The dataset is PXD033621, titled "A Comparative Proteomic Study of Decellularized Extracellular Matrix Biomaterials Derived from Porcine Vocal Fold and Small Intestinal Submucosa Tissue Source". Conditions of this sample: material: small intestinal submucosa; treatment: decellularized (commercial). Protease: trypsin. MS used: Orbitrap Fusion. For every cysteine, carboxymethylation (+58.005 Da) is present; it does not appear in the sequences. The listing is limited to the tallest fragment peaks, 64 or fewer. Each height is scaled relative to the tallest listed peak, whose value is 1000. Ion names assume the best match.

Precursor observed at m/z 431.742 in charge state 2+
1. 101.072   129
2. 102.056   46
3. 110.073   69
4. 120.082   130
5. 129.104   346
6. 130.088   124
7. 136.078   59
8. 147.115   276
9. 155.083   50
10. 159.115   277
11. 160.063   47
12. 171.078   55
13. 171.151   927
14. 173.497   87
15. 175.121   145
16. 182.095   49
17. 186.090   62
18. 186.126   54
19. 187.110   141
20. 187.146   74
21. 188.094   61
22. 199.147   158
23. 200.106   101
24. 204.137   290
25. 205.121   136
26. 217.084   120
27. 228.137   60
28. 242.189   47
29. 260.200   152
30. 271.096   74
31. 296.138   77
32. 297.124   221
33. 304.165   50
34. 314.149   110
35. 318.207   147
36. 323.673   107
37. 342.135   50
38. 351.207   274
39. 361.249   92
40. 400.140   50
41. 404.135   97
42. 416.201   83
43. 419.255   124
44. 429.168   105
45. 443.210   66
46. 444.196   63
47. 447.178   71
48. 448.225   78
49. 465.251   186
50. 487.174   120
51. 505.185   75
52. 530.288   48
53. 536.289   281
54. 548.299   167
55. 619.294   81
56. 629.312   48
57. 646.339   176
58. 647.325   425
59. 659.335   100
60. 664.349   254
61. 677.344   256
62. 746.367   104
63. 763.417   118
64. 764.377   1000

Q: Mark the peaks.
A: y1 +K = 147.115, y2 +G = 204.137, y3 +F = 351.207, y4 +N = 465.251, y5 +A = 536.289, y6 +Q = 664.349, y7 +V = 763.417, b2 +VV = 199.147, y1-H2O = 129.104, y1-NH3 = 130.088, y2-H2O = 186.126, y2-NH3 = 187.110, y4-NH3 = 448.225, y6-NH3 = 647.325, a2 = 171.151, QAN internal = 314.149, imm(Q) = 101.072, imm(F) = 120.082

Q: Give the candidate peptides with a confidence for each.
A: VVQANFGK
P(correct): 0.99

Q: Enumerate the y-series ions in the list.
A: y1, y2, y3, y4, y5, y6 and y7.

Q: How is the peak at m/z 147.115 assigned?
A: m/z 147.115, ion y1, the last residue (K), charge 1+.